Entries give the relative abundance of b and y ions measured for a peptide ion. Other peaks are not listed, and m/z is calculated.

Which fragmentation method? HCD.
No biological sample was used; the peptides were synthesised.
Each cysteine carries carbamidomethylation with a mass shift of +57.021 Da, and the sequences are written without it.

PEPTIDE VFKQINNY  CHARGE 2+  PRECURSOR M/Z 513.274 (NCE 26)
182.081   29.0 = y_1, 247.144   34.0 = b_2, 296.124   26.0 = y_2, 410.167   18.0 = y_3, 422.737   12.0 = b_7 2+, 503.298   10.0 = b_4, 616.382   23.0 = b_5, 730.425   22.0 = b_6, 779.405   100.0 = y_6, 844.468   14.0 = b_7
926.473   47.0 = y_7

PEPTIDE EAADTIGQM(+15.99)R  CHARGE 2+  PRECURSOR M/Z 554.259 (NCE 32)
175.119   11.0 = y_1, 201.087   20.0 = b_2, 272.124   3.0 = b_3, 310.663   3.0 = y_5 2+, 322.154   4.0 = y_2, 387.151   3.0 = b_4, 450.213   8.0 = y_3, 507.234   100.0 = y_4, 620.318   32.0 = y_5, 721.366   28.0 = y_6
836.393   25.0 = y_7, 907.430   21.0 = y_8, 978.467   2.0 = y_9

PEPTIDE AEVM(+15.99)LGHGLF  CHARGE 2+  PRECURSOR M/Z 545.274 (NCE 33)
166.086   62.0 = y_1, 201.087   100.0 = b_2, 279.170   6.0 = y_2, 300.155   21.0 = b_3, 336.192   1.0 = y_3, 377.681   2.0 = b_7 2+, 395.699   4.0 = y_7 2+, 406.192   4.0 = b_8 2+, 445.234   19.0 = y_8 2+, 447.191   11.0 = b_4
473.251   22.0 = y_4, 530.272   33.0 = y_5, 643.356   40.0 = y_6, 754.355   3.0 = b_7, 790.392   53.0 = y_7, 889.460   34.0 = y_8, 924.461   9.0 = b_9, 1018.503   4.0 = y_9

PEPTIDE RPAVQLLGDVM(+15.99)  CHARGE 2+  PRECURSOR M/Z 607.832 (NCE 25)
166.053   98.0 = y_1, 254.161   3.0 = b_2, 265.122   40.0 = y_2, 325.198   2.0 = b_3, 333.208   3.0 = b_6 2+, 380.149   7.0 = y_3, 389.750   6.0 = b_7 2+, 418.261   2.0 = b_8 2+, 424.267   13.0 = b_4, 437.170   31.0 = y_4
475.775   32.0 = b_9 2+, 525.309   12.0 = b_10 2+, 550.254   14.0 = y_5, 552.325   13.0 = b_5, 663.338   8.0 = y_6, 665.409   26.0 = b_6, 778.493   61.0 = b_7, 791.397   4.0 = y_7, 835.515   14.0 = b_8, 950.542   82.0 = b_9
1049.610   100.0 = b_10

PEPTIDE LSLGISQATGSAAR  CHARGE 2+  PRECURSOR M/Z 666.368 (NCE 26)
175.119   3.0 = y_1, 201.123   8.0 = b_2, 246.156   3.0 = y_2, 314.207   1.0 = b_3, 317.193   3.0 = y_3, 371.229   26.0 = b_4, 404.225   3.0 = y_4, 424.715   2.0 = y_9 2+, 461.247   13.0 = y_5, 481.257   1.0 = y_10 2+
484.313   14.0 = b_5, 509.767   4.0 = y_11 2+, 562.294   22.0 = y_6, 566.309   36.0 = y_12 2+, 571.345   3.0 = b_6, 609.826   8.0 = y_13 2+, 633.331   27.0 = y_7, 699.404   3.0 = b_7, 761.390   24.0 = y_8, 770.441   3.0 = b_8
848.422   100.0 = y_9, 871.488   1.0 = b_9, 961.506   13.0 = y_10, 1018.528   32.0 = y_11, 1131.612   5.0 = y_12, 1218.644   2.0 = y_13

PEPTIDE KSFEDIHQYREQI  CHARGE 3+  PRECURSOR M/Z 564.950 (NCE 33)
132.102   3.7 = y_1, 216.134   6.1 = b_2, 363.203   2.4 = b_3, 429.211   7.3 = b_7 2+, 487.246   69.5 = y_7 2+, 492.245   6.1 = b_4, 493.241   6.1 = b_8 2+, 543.788   40.3 = y_8 2+, 545.304   14.6 = y_4, 601.302   7.3 = y_9 2+
607.272   31.7 = b_5, 665.823   13.4 = y_10 2+, 708.367   64.6 = y_5, 720.356   17.1 = b_6, 739.357   30.5 = y_11 2+, 782.873   78.1 = y_12 2+, 836.426   100.0 = y_6, 973.485   43.9 = y_7, 1086.569   6.1 = y_8, 1201.596   7.3 = y_9

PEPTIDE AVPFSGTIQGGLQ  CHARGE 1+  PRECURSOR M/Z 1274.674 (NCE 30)
147.076   28.0 = y_1, 260.160   9.0 = y_2, 374.203   12.0 = y_4, 502.262   49.0 = y_5, 559.287   8.0 = b_6, 615.346   21.0 = y_6, 660.335   27.0 = b_7, 773.415   29.0 = y_8, 860.447   11.0 = y_9, 901.478   16.0 = b_9
958.499   37.0 = b_10, 1015.521   12.0 = b_11, 1104.568   100.0 = y_11, 1128.605   10.0 = b_12

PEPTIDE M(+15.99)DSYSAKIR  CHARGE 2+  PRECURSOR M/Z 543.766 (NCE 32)
175.119   23.0 = y_1, 263.070   65.0 = b_2, 287.687   6.0 = y_5 2+, 288.203   18.0 = y_2, 350.102   23.0 = b_3, 369.219   9.0 = y_6 2+, 412.735   38.0 = y_7 2+, 416.298   18.0 = y_3, 470.248   9.0 = y_8 2+, 487.335   31.0 = y_4
513.165   2.0 = b_4, 574.367   100.0 = y_5, 600.197   1.0 = b_5, 737.430   75.0 = y_6, 824.462   83.0 = y_7, 912.413   2.0 = b_8, 939.489   37.0 = y_8

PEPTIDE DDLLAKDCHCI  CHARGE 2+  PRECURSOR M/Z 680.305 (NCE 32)
132.102   2.0 = y_1, 231.061   30.0 = b_2, 292.133   38.0 = y_2, 344.145   100.0 = b_3, 416.676   6.0 = y_6 2+, 429.191   20.0 = y_3, 452.194   15.0 = y_7 2+, 457.229   21.0 = b_4, 508.736   26.0 = y_8 2+, 528.266   7.0 = b_5
534.743   11.0 = b_9 2+, 565.278   20.0 = y_9 2+, 589.222   20.0 = y_4, 614.758   18.0 = b_10 2+, 622.792   8.0 = y_10 2+, 704.249   23.0 = y_5, 771.388   11.0 = b_7, 832.344   35.0 = y_6, 903.381   80.0 = y_7, 931.419   8.0 = b_8
1016.465   26.0 = y_8, 1068.478   15.0 = b_9, 1129.549   2.0 = y_9

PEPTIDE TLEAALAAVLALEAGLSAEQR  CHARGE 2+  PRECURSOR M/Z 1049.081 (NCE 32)
175.119   32.5 = y_1, 215.139   33.7 = b_2, 303.178   66.3 = y_2, 344.182   21.3 = b_3, 415.219   22.5 = b_4, 432.220   26.2 = y_3, 486.256   40.0 = b_5, 503.257   48.8 = y_4, 590.289   77.5 = y_5, 599.340   33.7 = b_6
629.344   13.7 = y_12 2+, 670.377   42.5 = b_7, 703.373   30.0 = y_6, 741.414   62.5 = b_8, 760.395   100.0 = y_7, 831.432   85.0 = y_8, 840.483   48.8 = b_9, 953.567   20.0 = b_10, 960.474   75.0 = y_9, 1024.604   11.2 = b_11
1073.559   68.8 = y_10, 1137.688   3.8 = b_12, 1144.596   83.7 = y_11, 1257.680   77.5 = y_12, 1266.730   1.2 = b_13, 1356.748   37.5 = y_13, 1427.785   32.5 = y_14, 1498.822   26.2 = y_15, 1611.906   8.8 = y_16, 1682.944   1.2 = y_17

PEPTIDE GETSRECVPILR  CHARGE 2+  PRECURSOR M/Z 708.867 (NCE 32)
175.119   100.0 = y_1, 187.071   18.0 = b_2, 288.119   7.0 = b_3, 288.203   7.0 = y_2, 498.340   54.0 = y_4, 508.727   17.0 = b_9 2+, 521.795   3.0 = y_8 2+, 531.252   11.0 = b_5, 565.311   8.0 = y_9 2+, 597.408   11.0 = y_5
615.835   92.0 = y_10 2+, 621.811   3.0 = b_11 2+, 660.295   9.0 = b_6, 757.439   26.0 = y_6, 820.325   8.0 = b_7, 886.482   35.0 = y_7, 919.394   41.0 = b_8, 1129.531   27.0 = b_10, 1242.615   30.0 = b_11

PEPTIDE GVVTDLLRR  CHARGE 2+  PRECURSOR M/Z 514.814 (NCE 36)
157.097   37.0 = b_2, 175.119   70.0 = y_1, 256.166   19.0 = b_3, 279.198   100.0 = y_4 2+, 331.220   6.0 = y_2, 336.711   9.0 = y_5 2+, 357.213   5.0 = b_4, 387.235   21.0 = y_6 2+, 427.758   4.0 = b_8 2+, 436.769   45.0 = y_7 2+
444.304   7.0 = y_3, 472.240   4.0 = b_5, 486.303   8.0 = y_8 2+, 557.388   16.0 = y_4, 585.324   4.0 = b_6, 672.415   13.0 = y_5, 698.408   9.0 = b_7, 773.463   25.0 = y_6, 854.509   24.0 = b_8, 872.531   32.0 = y_7